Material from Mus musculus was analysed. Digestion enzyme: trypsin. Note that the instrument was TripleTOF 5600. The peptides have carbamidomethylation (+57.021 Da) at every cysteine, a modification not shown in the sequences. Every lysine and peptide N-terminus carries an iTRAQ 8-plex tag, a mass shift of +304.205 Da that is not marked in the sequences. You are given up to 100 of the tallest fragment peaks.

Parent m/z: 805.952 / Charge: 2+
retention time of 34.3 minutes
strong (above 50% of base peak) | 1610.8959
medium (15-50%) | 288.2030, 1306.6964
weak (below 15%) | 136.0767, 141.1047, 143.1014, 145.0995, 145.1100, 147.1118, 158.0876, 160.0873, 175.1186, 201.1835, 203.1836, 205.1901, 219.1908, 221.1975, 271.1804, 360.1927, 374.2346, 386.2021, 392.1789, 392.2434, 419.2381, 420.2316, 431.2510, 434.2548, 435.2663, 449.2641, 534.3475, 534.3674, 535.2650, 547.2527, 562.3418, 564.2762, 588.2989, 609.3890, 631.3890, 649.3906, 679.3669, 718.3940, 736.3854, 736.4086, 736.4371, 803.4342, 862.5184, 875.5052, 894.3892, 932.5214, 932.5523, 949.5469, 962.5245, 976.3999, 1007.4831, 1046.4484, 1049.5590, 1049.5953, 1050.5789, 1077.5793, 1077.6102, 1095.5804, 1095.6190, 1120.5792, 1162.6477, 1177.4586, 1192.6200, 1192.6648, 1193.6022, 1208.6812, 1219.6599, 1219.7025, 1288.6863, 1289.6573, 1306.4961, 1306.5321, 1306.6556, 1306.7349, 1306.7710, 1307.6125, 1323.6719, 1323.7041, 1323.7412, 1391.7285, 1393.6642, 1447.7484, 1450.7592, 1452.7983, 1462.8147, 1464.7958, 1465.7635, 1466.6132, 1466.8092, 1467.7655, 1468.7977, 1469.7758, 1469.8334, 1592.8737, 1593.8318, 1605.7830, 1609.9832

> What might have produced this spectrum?
SGLSSPVYIDLR
Conf.: confident, 99%

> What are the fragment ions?
175.1186	y1
288.2030	y2
679.3669	y5
875.5052	y7
962.5245	y8
1049.5590	y9
1162.6477	y10
1219.6599	y11
392.2434	b1
449.2641	b2
562.3418	b3
649.3906	b4
736.4086	b5
932.5214	b7
1095.5804	b8
1208.6812	b9
1323.7041	b10
271.1804	y2-NH3
386.2021	y3-NH3
431.2510	b2-H2O
718.3940	b5-H2O
1077.5793	b8-H2O
534.3475	a3
1610.8959	precursor
360.1927	internal-PVY
392.1789	internal-YID
588.2989	internal-PVYID
136.0767	immonium Y

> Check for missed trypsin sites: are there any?
None were missed.

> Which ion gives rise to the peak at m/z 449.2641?
The peak at m/z 449.2641 is assigned to b2, which represents the first 2 residues (SG), charge 1+.

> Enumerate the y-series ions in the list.
y1, y2, y5, y7, y8, y9, y10 and y11.